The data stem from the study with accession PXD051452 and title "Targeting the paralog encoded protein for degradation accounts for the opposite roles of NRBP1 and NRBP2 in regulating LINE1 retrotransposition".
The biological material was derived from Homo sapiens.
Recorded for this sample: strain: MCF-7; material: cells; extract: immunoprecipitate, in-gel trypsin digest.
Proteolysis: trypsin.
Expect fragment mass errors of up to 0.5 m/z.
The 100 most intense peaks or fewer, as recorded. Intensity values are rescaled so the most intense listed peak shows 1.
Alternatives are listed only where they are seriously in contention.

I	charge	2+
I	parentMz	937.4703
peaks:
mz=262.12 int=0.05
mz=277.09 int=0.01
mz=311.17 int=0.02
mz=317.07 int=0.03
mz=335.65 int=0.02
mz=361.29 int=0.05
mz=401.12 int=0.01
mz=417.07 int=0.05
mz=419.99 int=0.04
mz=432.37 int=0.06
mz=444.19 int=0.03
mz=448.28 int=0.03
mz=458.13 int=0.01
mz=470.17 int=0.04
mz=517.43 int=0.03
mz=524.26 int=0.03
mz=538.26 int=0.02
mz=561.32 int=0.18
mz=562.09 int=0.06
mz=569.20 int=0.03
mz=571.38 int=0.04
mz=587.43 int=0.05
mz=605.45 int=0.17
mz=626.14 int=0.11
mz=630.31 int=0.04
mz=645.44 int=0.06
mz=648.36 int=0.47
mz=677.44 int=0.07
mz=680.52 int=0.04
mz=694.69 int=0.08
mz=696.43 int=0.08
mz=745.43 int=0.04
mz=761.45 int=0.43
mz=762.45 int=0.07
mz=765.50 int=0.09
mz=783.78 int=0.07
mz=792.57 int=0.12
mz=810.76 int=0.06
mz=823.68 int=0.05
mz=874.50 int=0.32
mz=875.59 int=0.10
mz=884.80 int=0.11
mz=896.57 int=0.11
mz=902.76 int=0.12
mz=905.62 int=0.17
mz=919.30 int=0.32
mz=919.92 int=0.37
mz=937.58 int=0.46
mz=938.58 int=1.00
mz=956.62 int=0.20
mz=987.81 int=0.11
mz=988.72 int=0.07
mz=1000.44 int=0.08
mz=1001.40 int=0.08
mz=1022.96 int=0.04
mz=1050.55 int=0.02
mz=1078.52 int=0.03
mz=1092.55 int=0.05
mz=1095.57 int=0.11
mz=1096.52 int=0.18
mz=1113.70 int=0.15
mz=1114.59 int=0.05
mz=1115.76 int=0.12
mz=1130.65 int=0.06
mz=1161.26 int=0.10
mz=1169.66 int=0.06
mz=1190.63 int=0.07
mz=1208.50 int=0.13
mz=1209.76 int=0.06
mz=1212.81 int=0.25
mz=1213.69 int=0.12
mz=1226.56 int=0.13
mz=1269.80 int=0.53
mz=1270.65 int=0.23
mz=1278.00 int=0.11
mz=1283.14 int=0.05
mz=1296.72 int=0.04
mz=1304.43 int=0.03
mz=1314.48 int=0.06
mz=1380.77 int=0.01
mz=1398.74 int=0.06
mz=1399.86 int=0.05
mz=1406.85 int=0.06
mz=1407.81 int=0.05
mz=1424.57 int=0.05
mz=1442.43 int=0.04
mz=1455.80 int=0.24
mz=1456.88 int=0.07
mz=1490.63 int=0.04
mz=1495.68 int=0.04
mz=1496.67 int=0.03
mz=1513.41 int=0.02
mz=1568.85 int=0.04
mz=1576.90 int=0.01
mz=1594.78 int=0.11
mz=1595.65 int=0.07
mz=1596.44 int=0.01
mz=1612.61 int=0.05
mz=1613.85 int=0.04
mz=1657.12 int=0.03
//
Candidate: (ac)-TM(ox)QGEGPQLLLSEAVSR
Probability correct: 70%
Precursor neutral mass: 1872.926 Da
Peak assignments: y2 = 262.12 | y3 = 361.29 | y4 = 432.37 | y5 = 561.32 | y6 = 648.36 | y7 = 761.45 | y8 = 874.50 | y10 = 1115.76 | y11 = 1212.81 | y12 = 1269.80 | y13 = 1398.74 | y14 = 1455.80 | y15 2+ = 792.57 | b5 = 605.45 | b9 = 1000.44 | b10 = 1113.70 | b11 = 1226.56 | y6-H2O = 630.31 | y13-H2O = 1380.77 | b3-H2O = 401.12 | b4-H2O = 458.13 | b10-H2O = 1095.57 | b10-NH3 = 1096.52 | b12-NH3 = 1296.72 | b14-H2O = 1495.68 | b15-H2O = 1594.78 | a4 = 448.28 | y7 13C = 762.45 | y8 13C = 875.59 | b10 13C = 1114.59 | y11 13C = 1213.69 | y12 13C = 1270.65 | y13 13C = 1399.86 | y14 13C = 1456.88 | b15-H2O 13C = 1595.65